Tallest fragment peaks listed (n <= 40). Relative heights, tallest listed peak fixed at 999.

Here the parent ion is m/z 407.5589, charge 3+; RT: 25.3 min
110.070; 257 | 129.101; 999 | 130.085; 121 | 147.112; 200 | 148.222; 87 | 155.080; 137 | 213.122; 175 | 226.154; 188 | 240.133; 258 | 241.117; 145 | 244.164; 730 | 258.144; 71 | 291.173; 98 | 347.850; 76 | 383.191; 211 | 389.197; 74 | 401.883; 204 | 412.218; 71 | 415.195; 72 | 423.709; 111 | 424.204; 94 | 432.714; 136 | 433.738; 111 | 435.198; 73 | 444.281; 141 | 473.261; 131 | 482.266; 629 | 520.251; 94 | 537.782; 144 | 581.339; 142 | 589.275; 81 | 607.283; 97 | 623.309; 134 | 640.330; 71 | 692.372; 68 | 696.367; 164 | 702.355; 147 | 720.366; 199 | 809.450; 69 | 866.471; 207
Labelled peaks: 147.112 = y1 +K, 244.164 = y2 +P, 444.281 = y4 +SL, 581.339 = y5 +H, 291.173 = y5++, 696.367 = y6 +D, 809.450 = y7 +I, 866.471 = y8 +G, 433.738 = y8++, 482.266 = y9++ +P, 258.144 = b2 +KE, 412.218 = b4 +PG, 640.330 = b6 +ID, 389.197 = b7++ +H, 432.714 = b8++ +S, 537.782 = b10++ +LP, 129.101 = y1-H2O, 130.085 = y1-NH3, 226.154 = y2-H2O, 473.261 = y9-H2O++, 240.133 = b2-H2O, 241.117 = b2-NH3, 423.709 = b8-H2O++, 424.204 = b8-NH3++, 401.883 = parent-NH3+++, 155.080 = internal-PG, 383.191 = internal-PGID, 520.251 = internal-PGIDH, 607.283 = internal-PGIDHS, 110.070 = imm(H)
Assignment: KEPGIDHSLPK - 0.99
Elemental formula: C54H89N15O17; Precursor error: -1.0 ppm; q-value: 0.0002; Observed mass: 1219.655 Da; Order taken from the database: K1-E2

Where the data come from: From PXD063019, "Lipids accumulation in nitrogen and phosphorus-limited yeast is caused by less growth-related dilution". Organisms in this study: Yarrowia lipolytica and Rhodotorula toruloides. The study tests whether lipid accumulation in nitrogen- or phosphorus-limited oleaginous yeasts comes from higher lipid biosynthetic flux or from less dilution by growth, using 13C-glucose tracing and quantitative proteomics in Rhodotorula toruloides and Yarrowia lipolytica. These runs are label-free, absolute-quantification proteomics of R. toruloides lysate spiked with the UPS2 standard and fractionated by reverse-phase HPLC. Protease used: trypsin. The experiment used HCD for fragmentation.